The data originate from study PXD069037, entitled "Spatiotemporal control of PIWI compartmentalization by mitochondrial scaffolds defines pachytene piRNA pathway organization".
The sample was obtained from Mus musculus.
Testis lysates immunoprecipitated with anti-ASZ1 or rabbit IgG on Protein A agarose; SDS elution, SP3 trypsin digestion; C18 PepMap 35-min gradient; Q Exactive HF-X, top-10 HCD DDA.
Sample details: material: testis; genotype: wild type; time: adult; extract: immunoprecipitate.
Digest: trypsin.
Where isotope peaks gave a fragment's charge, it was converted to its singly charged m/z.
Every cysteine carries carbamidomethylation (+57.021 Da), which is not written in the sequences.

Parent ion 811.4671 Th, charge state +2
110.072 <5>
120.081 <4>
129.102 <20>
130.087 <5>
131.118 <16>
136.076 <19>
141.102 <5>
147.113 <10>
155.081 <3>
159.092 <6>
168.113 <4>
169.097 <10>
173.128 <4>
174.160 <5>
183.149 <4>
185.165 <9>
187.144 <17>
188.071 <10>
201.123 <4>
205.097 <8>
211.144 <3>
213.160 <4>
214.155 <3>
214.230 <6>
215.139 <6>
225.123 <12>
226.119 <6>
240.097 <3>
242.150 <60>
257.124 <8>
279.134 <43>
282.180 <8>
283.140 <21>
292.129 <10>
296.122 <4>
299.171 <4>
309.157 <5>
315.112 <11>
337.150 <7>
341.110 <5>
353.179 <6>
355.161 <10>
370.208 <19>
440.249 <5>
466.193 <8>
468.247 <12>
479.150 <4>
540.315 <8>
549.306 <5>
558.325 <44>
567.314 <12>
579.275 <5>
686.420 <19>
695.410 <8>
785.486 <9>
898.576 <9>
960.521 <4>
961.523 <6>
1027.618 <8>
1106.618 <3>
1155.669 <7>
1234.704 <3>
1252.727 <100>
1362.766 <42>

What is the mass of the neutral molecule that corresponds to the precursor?
1620.920 Da [(m/z − 1.00728) × 2].

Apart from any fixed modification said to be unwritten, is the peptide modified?
No, none.

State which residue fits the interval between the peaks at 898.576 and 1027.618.
The gap equals 129.042 and corresponds to glutamate (E), which has a residue mass of 129.043.

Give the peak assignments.
129.102  y1-H2O
130.087  y1-NH3
147.113  y1
155.081  int. PG
185.165  int. LV-CO
213.160  int. LV
214.155  a2
225.123  b2-NH3
226.119  int. QP
242.150  b2
257.124  int. QQ
283.140  int. QPG
353.179  b3-NH3
355.161  int. PGAE
370.208  b3
468.247  int. PGAEL
540.315  y6-H2O
558.325  y6
567.314  int. PGAELV
686.420  y7
785.486  y8
898.576  y9
1027.618  y10
1155.669  y12
1252.727  y13
1362.766  y14-H2O

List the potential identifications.
LQQPGAELVKPGASVK (0.99)

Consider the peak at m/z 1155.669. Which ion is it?
m/z 1155.669 = y12; the last 12 residues (GAELVKPGASVK), charge 1+.

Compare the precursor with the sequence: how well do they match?
Calc. m/z 811.4672, error -0.2 ppm.